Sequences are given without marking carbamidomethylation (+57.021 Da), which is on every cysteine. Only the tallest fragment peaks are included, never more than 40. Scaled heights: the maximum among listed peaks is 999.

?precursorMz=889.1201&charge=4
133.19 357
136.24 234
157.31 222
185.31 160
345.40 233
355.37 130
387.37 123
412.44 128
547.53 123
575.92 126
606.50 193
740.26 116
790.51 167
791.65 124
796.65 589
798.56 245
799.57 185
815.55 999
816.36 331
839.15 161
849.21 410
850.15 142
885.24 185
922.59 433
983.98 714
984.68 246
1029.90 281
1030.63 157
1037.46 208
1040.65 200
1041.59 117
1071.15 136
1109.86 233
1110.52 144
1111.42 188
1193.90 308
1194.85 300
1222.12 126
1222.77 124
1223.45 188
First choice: AICTCPSGYTGPACSQDVDECALGANPCEHAGK
ID confidence: very likely, 90%
Alternative assignments: none found
Calculated monoisotopic mass: 3552.4473 Da | Error: +1.1 ppm | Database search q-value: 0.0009 | Protein match: Neurogenic locus notch homolog protein 1 (Notch1, Q01705) | Position in protein: 396-428
Annotation: 412.44 y4 | 798.56 y7 | 1040.65 y10 | 1029.90 y19++ | 1109.86 y20++ | 1193.90 y22++ | 1222.12 y23++ | 185.31 b2 | 345.40 b3 | 606.50 b5 | 790.51 b7 | 157.31 a2 | 136.24 Imm-Y | 1041.59 y10 M+1

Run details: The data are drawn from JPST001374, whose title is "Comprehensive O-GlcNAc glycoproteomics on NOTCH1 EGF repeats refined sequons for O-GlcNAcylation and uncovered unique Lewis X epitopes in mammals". Derived from Mus musculus. Recorded for this sample: genotype: EOGT and FUT1 overexpression. The proteins were cleaved with trypsin. These are HCD spectra acquired on Orbitrap Fusion. Fragment tolerance: 0.5 m/z.